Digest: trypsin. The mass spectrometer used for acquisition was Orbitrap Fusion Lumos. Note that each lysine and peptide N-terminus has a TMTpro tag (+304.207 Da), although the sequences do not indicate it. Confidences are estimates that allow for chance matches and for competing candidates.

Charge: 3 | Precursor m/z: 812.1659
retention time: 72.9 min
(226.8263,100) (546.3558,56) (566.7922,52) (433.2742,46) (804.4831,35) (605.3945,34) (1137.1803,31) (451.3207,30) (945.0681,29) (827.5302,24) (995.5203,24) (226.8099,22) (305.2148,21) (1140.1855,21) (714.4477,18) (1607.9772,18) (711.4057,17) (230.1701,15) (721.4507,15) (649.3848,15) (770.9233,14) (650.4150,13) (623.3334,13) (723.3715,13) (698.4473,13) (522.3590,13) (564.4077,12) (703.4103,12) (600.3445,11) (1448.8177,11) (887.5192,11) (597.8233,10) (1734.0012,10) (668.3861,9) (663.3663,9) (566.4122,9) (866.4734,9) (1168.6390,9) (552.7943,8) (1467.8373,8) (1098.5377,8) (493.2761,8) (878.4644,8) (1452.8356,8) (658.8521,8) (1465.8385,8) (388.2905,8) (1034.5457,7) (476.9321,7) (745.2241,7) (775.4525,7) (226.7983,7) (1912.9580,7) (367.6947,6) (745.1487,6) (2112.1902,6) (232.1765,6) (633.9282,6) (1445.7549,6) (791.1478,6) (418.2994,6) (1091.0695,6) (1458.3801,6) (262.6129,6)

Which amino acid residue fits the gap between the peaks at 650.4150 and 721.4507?
Observed 71.0357, residue mass 71.0371, matched to alanine (A).

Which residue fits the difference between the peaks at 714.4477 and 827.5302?
Observed difference: 113.0825. Matching residue: leucine or isoleucine (L/I). Residue mass: 113.0841.

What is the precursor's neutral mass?
Neutral mass = 3 × (m/z − 1.00728) = 2433.476 Da.

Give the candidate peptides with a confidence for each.
QLPALPDELKAQAK
Reliability: 99%

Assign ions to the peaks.
305.2148 = cleaved tag, 433.2742 = b(1), 451.3207 = y(1), 522.3590 = y(2), 546.3558 = b(2), 633.9282 = y(6)++, 650.4150 = y(3), 698.4473 = y(7)++, 714.4477 = b(4), 721.4507 = y(4), 804.4831 = y(9)++, 827.5302 = b(5), 887.5192 = internal PDELK, 945.0681 = y(12)++, 1168.6390 = b(8), 1607.9772 = y(9)

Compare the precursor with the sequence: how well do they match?
The theoretical m/z is 812.1665, which gives an error of -0.7 ppm.